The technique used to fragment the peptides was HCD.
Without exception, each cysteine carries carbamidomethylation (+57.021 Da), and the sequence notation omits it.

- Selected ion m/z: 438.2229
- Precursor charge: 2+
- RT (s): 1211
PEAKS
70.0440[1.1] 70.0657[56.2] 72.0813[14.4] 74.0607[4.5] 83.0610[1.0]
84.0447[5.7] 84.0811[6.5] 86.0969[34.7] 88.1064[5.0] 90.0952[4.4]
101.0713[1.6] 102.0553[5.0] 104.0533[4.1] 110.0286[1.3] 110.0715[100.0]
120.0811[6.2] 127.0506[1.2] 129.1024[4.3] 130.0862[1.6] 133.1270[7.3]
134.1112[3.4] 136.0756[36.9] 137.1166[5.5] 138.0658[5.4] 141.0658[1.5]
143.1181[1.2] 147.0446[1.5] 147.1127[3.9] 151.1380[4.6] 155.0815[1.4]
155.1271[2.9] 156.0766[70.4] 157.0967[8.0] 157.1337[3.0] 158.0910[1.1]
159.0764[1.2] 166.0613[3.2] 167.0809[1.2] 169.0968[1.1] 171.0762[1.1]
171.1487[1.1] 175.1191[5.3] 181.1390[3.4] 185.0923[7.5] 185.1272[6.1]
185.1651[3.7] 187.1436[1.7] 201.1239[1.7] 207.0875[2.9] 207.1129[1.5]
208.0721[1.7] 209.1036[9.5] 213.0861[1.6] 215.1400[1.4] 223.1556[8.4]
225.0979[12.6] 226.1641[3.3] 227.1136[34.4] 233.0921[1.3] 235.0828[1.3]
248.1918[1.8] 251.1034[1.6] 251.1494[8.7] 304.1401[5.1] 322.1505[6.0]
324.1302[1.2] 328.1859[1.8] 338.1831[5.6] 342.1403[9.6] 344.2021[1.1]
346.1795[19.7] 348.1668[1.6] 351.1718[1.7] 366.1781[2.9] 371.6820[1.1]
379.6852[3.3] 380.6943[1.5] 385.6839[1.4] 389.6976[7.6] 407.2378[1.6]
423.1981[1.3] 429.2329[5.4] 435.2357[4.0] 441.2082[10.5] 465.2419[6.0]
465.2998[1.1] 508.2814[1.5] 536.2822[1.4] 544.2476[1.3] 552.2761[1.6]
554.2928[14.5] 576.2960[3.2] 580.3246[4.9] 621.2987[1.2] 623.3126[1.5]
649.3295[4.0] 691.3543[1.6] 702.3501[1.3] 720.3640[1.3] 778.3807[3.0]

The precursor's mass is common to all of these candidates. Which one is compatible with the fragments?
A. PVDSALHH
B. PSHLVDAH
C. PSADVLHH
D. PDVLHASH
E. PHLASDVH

B fits best.

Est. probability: 0.99
Fragment annotation:
imm P	70.07
imm V	72.08
imm L/I	86.10
imm H	110.07
y1-H2O	138.07
y1	156.08
a2	157.10
b2-H2O	167.08
b2	185.09
SH-H2O internal	207.09
y2-H2O	209.10
HL-CO internal	223.16
SH internal	225.10
y2	227.11
HL internal	251.15
b3-H2O	304.14
b3	322.15
y3-H2O	324.13
LVD internal	328.19
SHL internal	338.18
y3	342.14
y6^2+	346.18
y7-H2O^2+	380.69
y7^2+	389.70
a4	407.24
y4-H2O	423.20
b4	435.24
y4	441.21
HLVD internal	465.24
y5-H2O	536.28
y5	554.29
b6	649.33
y6	691.35
b7-H2O	702.35
b7	720.36
y7	778.38